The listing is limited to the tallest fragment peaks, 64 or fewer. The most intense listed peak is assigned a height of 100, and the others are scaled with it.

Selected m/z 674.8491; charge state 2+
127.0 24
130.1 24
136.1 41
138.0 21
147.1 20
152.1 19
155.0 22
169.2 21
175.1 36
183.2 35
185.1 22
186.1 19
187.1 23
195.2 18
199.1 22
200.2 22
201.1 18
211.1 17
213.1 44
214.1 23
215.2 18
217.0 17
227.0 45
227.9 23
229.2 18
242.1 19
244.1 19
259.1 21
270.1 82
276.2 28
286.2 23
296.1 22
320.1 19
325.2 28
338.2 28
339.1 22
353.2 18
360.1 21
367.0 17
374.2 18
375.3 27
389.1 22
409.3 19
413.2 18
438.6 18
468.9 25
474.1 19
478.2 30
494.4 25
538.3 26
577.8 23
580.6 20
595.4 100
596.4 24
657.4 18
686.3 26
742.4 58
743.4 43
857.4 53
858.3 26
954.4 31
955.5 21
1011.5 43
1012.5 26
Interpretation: [Ammonia-loss]-QLLGPDFGYVTR - firm
Modified residues: ammonia loss on the N-terminus | Elemental formula: C63H93N15O18 | Precursor error: +1.0 ppm | Share of listed intensity explained: 35% | Species: Mus musculus | Stretches of unproven order: Q1-L3
Fragment assignments: 175.1: y1; 276.2: y2; 375.3: y3; 538.3: y4; 595.4: y5; 742.4: y6; 857.4: y7; 954.4: y8; 1011.5: y9; 338.2: b3; 259.1: y2-17; 320.1: b3-18; 136.1: Imm-Y; 596.4: y5 13C; 858.3: y7 13C; 955.5: y8 13C; 1012.5: y9 13C

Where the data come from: Derived from Mus musculus. Mass spectrometer: Orbitrap Fusion Lumos. Expect fragment mass errors of up to 0.5 m/z.